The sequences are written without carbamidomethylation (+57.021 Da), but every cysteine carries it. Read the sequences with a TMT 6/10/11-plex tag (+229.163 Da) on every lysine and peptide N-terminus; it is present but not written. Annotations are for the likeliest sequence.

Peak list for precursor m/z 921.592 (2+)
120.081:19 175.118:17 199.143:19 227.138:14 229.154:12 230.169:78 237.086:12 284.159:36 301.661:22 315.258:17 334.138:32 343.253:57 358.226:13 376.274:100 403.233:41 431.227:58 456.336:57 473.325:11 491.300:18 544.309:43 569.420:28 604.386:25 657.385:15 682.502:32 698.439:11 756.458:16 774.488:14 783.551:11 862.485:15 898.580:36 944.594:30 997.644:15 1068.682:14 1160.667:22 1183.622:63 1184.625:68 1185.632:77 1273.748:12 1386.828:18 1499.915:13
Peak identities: 230.169 = intact tag; 315.258 = a1+; 343.253 = b1+; 376.274 = y1+; 456.336 = b2+; 491.300 = y2+; 569.420 = b3+; 604.386 = y3+; 682.502 = b4+; 774.488 = y5+; 783.551 = b5+; 898.580 = b6+; 944.594 = y7+; 997.644 = b7+; 1068.682 = b8+; 1160.667 = y9+; 1273.748 = y10+; 1386.828 = y11+; 1499.915 = y12+
Putative peptide: LILLTDVAGILDK (prob. 0.99)
Molecular formula: C80[13C]8H154N16[15N]2O23 | Monoisotopic mass: 1841.1643 Da | Explained intensity: 49% | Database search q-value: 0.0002 | Source protein: Acetylglutamate kinase (argB, A0A6P1ZMI7) | Taxon: Oceanidesulfovibrio marinus | Neutral mass: 1841.169 Da | Order not fixed by the main ion series: G9-I10

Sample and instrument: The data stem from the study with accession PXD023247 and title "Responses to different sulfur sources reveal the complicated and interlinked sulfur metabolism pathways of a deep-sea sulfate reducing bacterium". Taxonomy: Oceanidesulfovibrio marinus. The sample: run type: fraction series; strain: CS1; material: cells. Protease: trypsin. Spectra were acquired by HCD fragmentation; the instrument was Q Exactive Plus.